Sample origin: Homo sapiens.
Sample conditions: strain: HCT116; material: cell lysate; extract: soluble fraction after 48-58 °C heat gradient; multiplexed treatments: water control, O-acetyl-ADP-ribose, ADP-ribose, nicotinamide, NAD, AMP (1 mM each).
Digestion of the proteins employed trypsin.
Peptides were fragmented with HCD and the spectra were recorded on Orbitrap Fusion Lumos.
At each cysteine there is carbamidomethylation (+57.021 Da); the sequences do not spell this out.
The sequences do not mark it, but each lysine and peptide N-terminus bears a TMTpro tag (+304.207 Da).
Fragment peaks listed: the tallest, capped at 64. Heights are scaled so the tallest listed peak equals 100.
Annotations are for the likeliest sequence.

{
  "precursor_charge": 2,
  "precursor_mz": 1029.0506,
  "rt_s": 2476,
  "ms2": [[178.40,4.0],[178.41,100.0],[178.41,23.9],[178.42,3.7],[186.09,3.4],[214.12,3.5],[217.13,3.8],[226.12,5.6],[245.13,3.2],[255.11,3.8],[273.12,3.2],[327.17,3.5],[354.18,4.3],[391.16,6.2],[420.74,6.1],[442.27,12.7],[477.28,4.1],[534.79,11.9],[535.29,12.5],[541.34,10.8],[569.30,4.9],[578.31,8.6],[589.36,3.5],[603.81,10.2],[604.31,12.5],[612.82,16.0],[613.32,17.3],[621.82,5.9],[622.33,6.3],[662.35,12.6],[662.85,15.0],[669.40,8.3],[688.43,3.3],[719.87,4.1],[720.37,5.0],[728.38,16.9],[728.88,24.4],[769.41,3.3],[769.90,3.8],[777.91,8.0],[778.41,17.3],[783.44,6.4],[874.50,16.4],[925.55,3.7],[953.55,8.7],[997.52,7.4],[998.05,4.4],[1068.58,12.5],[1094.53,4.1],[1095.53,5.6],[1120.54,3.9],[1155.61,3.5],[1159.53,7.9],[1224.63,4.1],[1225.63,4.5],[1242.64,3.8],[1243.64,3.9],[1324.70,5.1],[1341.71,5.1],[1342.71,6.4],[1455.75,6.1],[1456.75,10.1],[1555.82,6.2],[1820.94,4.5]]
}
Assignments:
442.27 b1+ +H
541.34 b2+ +V
669.40 b3+ +Q
783.44 b4+ +N
953.55 b6+ +GL
1068.58 b7+ +D
1155.61 b8+ +S
578.31 b8++
1242.64 b9+ +S
621.82 b9++
1341.71 b10+ +V
1455.75 b11+ +N
728.38 b11++
777.91 b12++ +V
569.30 b8-H2O++
1224.63 b9-H2O+
612.82 b9-H2O++
662.35 b10-H2O++
719.87 b11-NH3++
769.41 b12-NH3++
925.55 a6+
255.11 internal QGS-H2O
273.12 internal QGS
613.32 b9-H2O++ iso1
622.33 b9++ iso1
662.85 b10-H2O++ iso1
720.37 b11-NH3++ iso1
728.88 b11++ iso1
769.90 b12-NH3++ iso1
1225.63 b9-H2O+ iso1
1243.64 b9+ iso1
1342.71 b10+ iso1
1456.75 b11+ iso1
Proposed peptides: {"HVQNGLDSSVNVQGSVL": "99%"}
Mods: only the fixed ones | Theoretical neutral mass: 2056.0874 Da | Mass error: -0.4 ppm | Explained intensity: 46% | Backbone bonds with an ion: 11 of 16 | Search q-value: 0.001 | Taxon: Homo sapiens | Order taken from the database: G5-L6, Q13-L17